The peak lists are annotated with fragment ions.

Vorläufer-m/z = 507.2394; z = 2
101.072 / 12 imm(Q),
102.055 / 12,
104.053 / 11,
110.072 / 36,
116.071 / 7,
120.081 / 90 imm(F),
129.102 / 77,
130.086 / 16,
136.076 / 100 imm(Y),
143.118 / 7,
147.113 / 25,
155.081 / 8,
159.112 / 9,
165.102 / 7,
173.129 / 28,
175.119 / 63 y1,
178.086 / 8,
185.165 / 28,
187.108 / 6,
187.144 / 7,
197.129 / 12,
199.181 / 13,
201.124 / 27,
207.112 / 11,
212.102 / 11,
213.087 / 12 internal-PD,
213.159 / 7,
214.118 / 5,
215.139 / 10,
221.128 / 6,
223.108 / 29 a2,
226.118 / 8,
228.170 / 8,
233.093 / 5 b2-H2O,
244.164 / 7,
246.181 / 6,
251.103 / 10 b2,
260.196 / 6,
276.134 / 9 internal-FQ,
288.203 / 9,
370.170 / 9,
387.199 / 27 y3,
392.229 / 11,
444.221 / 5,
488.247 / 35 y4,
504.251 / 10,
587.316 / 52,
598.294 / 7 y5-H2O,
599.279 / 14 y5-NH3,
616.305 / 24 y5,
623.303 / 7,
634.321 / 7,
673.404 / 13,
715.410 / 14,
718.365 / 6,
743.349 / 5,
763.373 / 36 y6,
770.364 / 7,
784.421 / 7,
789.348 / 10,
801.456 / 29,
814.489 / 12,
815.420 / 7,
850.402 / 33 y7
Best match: YSFQTPDR
Assignment confidence: very high, 99%
Mods: none
Elemental formula: C45H64N12O15
Calculated mass: 1012.4614 Da
Explained intensity: 44%
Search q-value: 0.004
Protein: non-specific serine/threonine protein kinase (DPMN_097458, A0A9D4LBT6)
Position in protein: 202-209
Neutral mass: 1012.464 Da
Residues whose order the peaks leave open: P6-D7

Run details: The sample under study is from Dreissena rostriformis bugensis. Experimental condition: material: digestive gland. Digestion protease: trypsin. MS used: Q Exactive HF-X.